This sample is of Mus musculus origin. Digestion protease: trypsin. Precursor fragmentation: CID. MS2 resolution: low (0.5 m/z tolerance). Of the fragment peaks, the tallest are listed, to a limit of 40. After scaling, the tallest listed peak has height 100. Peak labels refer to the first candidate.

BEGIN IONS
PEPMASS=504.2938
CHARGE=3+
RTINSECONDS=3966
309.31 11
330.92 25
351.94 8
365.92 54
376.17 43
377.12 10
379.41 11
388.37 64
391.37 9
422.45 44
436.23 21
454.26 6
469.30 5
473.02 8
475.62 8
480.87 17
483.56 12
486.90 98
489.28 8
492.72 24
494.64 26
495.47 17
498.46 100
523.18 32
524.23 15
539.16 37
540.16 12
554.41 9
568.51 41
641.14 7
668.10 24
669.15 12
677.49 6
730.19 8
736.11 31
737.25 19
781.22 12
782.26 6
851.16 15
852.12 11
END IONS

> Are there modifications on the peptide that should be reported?
Yes, it has a TMT 6/10/11-plex tag on the N-terminus and a TMT 6/10/11-plex tag on K8.

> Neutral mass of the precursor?
1509.860 Da, calculated as (m/z − 1.00728) × 3.

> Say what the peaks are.
498.46 precursor-H2O+++
486.90 b6++
365.92 b4++
422.45 b5++
376.17 y1
568.51 b7++
539.16 y2
668.10 y3
669.15 y3 isotope
540.16 y2 isotope
781.22 y4
309.31 b3++
377.12 y1 isotope
391.37 y4++
730.19 b4
782.26 y4 isotope
454.26 b2

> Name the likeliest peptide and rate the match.
1. [TMT6plex]-SHYLLEYK[TMT6plex] (almost certain)